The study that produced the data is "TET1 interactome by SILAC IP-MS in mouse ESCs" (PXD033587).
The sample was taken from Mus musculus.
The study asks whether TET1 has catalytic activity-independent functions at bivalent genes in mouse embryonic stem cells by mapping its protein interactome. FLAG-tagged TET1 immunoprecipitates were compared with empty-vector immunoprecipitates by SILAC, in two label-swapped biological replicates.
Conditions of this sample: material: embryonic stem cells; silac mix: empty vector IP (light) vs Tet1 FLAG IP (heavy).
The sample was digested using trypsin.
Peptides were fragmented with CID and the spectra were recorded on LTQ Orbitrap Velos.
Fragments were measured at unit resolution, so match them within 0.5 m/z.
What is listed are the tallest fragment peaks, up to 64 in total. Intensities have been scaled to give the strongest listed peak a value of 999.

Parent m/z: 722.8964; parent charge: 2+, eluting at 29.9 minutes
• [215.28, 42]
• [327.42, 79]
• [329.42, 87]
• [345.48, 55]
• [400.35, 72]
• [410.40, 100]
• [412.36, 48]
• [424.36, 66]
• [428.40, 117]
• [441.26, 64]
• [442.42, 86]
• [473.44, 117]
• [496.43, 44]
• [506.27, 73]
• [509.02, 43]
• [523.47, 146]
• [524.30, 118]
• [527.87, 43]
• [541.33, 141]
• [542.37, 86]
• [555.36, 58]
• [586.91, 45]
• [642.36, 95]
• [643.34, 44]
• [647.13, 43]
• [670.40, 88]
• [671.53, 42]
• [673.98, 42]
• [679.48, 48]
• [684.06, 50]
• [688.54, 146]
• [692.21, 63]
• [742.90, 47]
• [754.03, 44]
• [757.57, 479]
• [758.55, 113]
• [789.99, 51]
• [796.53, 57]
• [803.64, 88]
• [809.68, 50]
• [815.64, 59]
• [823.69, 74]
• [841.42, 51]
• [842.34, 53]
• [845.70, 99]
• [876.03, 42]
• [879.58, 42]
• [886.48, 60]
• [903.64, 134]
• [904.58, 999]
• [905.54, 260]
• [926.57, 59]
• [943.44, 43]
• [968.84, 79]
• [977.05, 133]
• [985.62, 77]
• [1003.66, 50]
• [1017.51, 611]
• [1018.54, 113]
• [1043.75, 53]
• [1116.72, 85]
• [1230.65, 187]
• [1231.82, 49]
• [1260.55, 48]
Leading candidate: TLNVLFDSLQER[Label:13C(6)15N(4)] - confident
Mods: a heavy SILAC label on R12; Elemental formula: C57[13C]6H103N13[15N]4O21; Precursor mass error: +12.8 ppm; Matched intensity: 66%; Backbone bonds with an ion: 8 of 11; Protein's organism: Mus musculus; Residues whose order the peaks leave open: T1-L2, Q10-R12
Ions assigned:
| m/z | ion |
|---|---|
| 442.42 | y3 |
| 555.36 | y4 |
| 642.36 | y5 |
| 757.57 | y6 |
| 904.58 | y7 |
| 1017.51 | y8 |
| 1116.72 | y9 |
| 1230.65 | y10 |
| 215.28 | b2 |
| 329.42 | b3 |
| 428.40 | b4 |
| 541.33 | b5 |
| 688.54 | b6 |
| 803.64 | b7 |
| 1003.66 | b9 |
| 424.36 | y3-18 |
| 886.48 | y7-18 |
| 410.40 | b4-18 |
| 523.47 | b5-18 |
| 670.40 | b6-18 |
| 985.62 | b9-18 |
| 400.35 | a4 |
| 643.34 | y5+i |
| 758.55 | y6+i |
| 905.54 | y7+i |
| 1018.54 | y8+i |
| 1231.82 | y10+i |